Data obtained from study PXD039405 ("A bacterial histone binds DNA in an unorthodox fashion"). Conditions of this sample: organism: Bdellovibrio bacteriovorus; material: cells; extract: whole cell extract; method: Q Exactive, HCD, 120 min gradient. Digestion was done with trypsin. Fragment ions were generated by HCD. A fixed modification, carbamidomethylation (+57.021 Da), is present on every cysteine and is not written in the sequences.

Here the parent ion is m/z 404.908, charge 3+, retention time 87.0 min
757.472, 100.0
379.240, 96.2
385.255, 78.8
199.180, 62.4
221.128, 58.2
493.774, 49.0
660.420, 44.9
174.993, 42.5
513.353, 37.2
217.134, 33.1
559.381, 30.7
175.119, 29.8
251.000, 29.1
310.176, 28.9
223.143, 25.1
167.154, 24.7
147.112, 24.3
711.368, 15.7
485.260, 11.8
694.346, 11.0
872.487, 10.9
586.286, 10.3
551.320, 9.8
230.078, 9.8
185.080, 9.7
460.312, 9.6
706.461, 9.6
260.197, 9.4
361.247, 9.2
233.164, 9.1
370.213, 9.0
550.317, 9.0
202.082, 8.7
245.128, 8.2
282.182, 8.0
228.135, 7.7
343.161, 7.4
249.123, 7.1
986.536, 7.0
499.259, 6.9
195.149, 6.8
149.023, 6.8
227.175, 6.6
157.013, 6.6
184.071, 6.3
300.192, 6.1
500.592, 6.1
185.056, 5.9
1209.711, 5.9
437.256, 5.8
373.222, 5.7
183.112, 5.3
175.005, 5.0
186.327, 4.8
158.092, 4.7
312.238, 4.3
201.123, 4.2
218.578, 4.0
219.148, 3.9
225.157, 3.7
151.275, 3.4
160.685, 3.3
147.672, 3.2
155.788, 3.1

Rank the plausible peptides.
LINDPFKPLR
Estimated confidence: 99%

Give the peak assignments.
175.119  y1
385.255  y3
513.353  y4
660.420  y5
757.472  y6
379.240  y6 2+
986.536  y8
493.774  y8 2+
550.317  y9 2+
227.175  b2
158.092  y1-NH3
485.260  y8-NH3 2+
199.180  a2
202.082  internal-ND-CO
217.134  internal-PF-CO
228.135  internal-IN
230.078  internal-ND
245.128  internal-PF
343.161  internal-IND
373.222  internal-PFK